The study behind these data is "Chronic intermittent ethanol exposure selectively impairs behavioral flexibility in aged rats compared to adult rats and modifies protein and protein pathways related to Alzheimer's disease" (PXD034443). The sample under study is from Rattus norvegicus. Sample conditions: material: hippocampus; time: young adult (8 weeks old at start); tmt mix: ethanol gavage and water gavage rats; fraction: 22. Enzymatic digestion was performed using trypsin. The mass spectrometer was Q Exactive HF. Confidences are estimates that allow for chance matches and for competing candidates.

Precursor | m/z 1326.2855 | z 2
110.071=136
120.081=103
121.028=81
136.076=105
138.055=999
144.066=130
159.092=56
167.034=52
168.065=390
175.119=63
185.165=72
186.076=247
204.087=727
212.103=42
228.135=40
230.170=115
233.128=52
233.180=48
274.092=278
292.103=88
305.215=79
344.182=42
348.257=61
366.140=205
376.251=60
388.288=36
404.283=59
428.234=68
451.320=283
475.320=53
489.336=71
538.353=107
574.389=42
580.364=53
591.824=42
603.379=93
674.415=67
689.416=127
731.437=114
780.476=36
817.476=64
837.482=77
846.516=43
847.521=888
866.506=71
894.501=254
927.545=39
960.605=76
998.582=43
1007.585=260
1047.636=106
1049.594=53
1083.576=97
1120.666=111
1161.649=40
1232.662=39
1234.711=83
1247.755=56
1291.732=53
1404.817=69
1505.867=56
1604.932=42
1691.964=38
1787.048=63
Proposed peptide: (tmtpro)-ALNAGYILNGLTVSIPGLEK(tmtpro)
How sure: 99%
Elemental formula: C109[13C]14H205N25[15N]4O34
Intensity explained: 39%
Cleavages seen: 17 of 19
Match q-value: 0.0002
Measured neutral mass: 2650.556 Da
Matched peaks: 136.076: imm. Y; 305.215: intact tag; 348.257: a1; 376.251: b1; 451.320: y1; 489.336: b2; 580.364: y2; 603.379: b3; 674.415: b4; 731.437: b5; 847.521: y5; 866.506: a6; 894.501: b6; 960.605: y6; 1007.585: b7; 1047.636: y7; 1120.666: b8; 1234.711: b9; 1247.755: y9; 1291.732: b10; 1404.817: b11; 1505.867: b12; 1604.932: b13; 1691.964: b14; 1787.048: b15-H2O